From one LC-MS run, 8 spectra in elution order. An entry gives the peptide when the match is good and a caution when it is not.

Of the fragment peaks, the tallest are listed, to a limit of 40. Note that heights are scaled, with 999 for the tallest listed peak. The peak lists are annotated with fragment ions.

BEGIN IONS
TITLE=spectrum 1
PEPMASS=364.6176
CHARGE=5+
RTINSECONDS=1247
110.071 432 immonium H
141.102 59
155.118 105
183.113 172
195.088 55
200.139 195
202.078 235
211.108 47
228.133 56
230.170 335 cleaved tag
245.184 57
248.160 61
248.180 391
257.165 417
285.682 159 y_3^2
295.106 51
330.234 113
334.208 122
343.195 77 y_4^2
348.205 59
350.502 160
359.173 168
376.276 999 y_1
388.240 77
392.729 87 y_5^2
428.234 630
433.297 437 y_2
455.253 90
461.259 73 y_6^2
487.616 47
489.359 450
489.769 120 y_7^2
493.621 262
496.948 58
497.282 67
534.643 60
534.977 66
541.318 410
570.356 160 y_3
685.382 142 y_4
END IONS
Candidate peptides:
- [+229.1629]-LNIGTIGHVDHGK[+229.1629] - confident, 99%
Error: -0.1 ppm

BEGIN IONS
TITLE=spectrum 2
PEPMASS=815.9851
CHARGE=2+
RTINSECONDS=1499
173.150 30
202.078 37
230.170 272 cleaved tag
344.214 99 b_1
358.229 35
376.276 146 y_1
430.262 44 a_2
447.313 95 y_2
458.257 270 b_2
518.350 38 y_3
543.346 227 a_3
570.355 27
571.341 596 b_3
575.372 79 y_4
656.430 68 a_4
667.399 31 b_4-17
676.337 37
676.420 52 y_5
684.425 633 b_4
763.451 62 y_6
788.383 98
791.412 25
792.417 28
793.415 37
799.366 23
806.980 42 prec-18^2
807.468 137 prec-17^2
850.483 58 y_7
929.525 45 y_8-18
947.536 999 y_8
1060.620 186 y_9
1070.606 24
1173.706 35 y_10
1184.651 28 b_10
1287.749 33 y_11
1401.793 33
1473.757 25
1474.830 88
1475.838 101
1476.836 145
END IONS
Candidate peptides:
- [+229.1629]-NNIIPSSTGAAK[+229.1629] - fairly confident, 90%
Error: +6.2 ppm

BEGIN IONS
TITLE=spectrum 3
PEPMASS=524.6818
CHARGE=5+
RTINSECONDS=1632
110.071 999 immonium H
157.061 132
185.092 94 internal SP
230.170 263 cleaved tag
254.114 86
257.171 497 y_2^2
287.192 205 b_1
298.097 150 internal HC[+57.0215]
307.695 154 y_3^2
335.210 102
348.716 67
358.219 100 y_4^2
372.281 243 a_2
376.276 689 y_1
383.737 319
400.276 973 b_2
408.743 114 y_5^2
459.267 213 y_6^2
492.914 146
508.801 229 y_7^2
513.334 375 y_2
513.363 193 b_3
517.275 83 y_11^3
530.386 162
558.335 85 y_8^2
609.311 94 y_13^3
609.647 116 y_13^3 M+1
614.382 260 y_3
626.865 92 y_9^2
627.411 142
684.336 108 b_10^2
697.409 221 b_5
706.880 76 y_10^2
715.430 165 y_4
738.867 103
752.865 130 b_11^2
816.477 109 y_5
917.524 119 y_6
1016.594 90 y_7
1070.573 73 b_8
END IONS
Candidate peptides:
- [+229.1629]-GLLN[-17.0265]SPFEHC[+57.0215]HVVTTTTHK[+229.1629] - tentative, 55%
- something unlisted - tentative, 45%

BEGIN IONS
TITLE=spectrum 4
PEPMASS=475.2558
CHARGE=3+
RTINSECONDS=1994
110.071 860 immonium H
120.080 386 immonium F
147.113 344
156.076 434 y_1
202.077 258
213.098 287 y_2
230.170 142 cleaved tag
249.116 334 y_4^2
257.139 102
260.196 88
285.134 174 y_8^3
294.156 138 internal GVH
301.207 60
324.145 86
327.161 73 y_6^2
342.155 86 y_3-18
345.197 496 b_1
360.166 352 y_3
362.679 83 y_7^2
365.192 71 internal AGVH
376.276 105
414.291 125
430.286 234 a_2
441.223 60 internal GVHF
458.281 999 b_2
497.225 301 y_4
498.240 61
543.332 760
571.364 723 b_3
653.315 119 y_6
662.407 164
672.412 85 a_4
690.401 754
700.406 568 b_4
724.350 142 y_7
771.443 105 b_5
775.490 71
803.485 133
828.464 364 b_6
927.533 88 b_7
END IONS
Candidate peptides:
- [+229.1629]-DLLEAGVHFGH - confident, 99%
Error: -0.2 ppm

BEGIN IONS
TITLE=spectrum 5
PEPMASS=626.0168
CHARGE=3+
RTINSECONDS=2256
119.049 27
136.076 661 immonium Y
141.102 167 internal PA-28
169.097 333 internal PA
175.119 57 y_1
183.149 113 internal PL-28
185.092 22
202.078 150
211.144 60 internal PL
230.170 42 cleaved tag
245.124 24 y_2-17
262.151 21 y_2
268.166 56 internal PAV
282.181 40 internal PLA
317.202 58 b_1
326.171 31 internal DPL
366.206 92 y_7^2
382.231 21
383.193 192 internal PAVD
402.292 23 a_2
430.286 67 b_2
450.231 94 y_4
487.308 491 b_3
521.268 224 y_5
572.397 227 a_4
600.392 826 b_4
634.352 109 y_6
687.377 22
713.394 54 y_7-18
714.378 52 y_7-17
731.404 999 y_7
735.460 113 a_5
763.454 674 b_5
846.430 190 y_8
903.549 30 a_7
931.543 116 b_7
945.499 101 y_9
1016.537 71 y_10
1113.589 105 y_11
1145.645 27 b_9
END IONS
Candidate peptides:
- [+229.1629]-SLGIYPAVDPLASTSR - confident, 99%
Error: -1.0 ppm

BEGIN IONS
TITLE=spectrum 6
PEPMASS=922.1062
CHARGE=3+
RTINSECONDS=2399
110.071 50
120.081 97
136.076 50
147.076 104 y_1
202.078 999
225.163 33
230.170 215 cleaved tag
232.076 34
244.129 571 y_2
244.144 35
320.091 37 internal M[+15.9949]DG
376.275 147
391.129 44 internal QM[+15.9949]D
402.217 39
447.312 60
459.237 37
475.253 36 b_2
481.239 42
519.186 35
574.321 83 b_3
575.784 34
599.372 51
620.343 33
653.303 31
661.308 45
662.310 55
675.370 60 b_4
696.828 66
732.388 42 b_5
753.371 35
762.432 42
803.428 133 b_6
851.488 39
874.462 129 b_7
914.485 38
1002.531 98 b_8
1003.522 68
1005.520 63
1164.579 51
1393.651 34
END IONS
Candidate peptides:
- [+229.1629]-NMVTGAAQM[+15.9949]DGAILVC[+57.0215]AATDGPMPQ - fairly confident, 90%
Error: +2.3 ppm

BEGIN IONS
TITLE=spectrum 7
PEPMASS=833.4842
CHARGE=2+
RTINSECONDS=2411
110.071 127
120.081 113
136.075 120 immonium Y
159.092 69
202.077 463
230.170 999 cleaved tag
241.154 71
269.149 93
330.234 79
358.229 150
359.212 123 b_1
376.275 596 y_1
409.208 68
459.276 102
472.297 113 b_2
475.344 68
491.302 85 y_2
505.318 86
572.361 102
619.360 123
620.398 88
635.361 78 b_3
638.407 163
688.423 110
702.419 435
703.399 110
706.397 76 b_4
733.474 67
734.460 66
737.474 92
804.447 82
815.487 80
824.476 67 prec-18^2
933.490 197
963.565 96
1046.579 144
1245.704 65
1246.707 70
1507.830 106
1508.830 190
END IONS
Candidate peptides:
- [+229.1629]-EIYAQLIDDK[+229.1629] - fairly confident, 90%
Error: +8.9 ppm

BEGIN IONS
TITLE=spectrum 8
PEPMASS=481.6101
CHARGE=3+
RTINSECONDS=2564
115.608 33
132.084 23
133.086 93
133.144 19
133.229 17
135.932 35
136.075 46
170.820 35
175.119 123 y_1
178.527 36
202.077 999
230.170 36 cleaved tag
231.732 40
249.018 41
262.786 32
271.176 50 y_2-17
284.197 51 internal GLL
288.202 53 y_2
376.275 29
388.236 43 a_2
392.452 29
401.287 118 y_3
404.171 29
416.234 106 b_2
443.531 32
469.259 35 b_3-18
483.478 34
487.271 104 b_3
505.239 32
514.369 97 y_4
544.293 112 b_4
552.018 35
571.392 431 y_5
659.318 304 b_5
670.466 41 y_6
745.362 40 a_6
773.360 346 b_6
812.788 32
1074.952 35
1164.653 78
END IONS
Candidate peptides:
- [+229.1629]-GEAGDNVGLLLR - confident, 99%
Error: -0.5 ppm

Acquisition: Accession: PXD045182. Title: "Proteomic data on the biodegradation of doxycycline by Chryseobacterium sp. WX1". Sample origin: Chryseobacterium sp. P567. Recorded for this sample: strain: WX1; material: cells; time: 24 h; medium: doxycycline degradation medium. Digestion enzyme: trypsin. Fragmentation: HCD; instrument: Orbitrap Exploris 480.